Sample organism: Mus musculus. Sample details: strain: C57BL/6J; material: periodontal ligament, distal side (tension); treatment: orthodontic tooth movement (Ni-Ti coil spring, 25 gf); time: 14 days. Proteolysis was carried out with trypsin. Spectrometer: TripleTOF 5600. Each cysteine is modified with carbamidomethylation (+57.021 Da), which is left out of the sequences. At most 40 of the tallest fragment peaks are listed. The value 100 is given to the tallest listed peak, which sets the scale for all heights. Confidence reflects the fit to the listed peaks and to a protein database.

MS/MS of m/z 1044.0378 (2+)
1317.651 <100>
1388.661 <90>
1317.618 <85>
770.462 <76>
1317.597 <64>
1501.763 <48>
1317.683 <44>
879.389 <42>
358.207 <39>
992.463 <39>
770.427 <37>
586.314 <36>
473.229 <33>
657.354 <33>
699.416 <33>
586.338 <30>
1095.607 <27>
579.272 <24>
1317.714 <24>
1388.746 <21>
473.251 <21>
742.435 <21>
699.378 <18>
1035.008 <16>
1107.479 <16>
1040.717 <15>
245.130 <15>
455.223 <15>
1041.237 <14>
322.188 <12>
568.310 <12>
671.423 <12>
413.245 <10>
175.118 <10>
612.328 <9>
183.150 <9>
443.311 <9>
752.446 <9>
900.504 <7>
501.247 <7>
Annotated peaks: y1 175.118, y2 322.188, y8 879.389, y9 992.463, y10 1107.479, y12 1317.651, y13 1388.661, y14 1501.763, b3 358.207, b5 586.314, b6 699.416, b7 770.427, b10 1095.607, b5-H2O 568.310, b7-H2O 752.446, a2 183.150, internal-PFLDIA 657.354
ID: LPFLDIAPLDIGGADQEFR
Match probability: 90%
Other contenders: none close
Mods: none
Calculated mass: 2086.0735 Da
Mass error: -6.0 ppm
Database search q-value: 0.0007